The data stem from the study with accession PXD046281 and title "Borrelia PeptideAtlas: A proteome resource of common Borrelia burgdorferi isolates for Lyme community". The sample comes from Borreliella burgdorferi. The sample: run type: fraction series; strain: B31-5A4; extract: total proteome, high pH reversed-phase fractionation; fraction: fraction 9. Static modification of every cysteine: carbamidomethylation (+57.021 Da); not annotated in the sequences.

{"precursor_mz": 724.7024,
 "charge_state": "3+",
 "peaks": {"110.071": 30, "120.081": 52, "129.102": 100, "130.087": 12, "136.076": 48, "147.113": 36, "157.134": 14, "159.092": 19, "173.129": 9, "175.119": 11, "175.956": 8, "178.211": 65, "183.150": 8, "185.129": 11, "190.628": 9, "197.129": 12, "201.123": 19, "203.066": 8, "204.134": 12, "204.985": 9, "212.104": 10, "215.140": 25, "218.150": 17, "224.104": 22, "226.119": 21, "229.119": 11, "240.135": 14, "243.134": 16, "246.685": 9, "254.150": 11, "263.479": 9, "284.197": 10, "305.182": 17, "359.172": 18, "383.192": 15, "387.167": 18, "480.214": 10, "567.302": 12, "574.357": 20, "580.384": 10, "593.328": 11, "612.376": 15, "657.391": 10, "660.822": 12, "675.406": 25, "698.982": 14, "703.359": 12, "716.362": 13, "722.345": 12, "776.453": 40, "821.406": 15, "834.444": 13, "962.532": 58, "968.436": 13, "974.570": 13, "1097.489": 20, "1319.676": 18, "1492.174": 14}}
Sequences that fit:
  SDYDKLVM[Oxidation]EIWTTGVISAK, probability 0.99
Chemical formula: C97H154N22O32S | Monoisotopic mass: 2171.0820 Da | Intensity explained: 45% | Backbone bonds with an ion: 12 of 18 | Measured neutral mass: 2171.085 Da | Stretches of unproven order: S1-D2, Y3-L6, G14-I16
Ion assignments: y1-H2O at 129.102 | y9 at 962.532 | Imm-Y at 136.076 | y8 at 776.453 | y1 at 147.113 | y7 at 675.406 | y6 at 574.357 | b9 at 1097.489 | y2-NH3 at 201.123 | Imm-W at 159.092 | y3 at 305.182 | y2 at 218.150 | b7 at 821.406 | b8 at 968.436 | y1-NH3 at 130.087 | p-CH4SO(3+) at 703.359 | b6 at 722.345 | y7-H2O at 657.391 | b2 at 203.066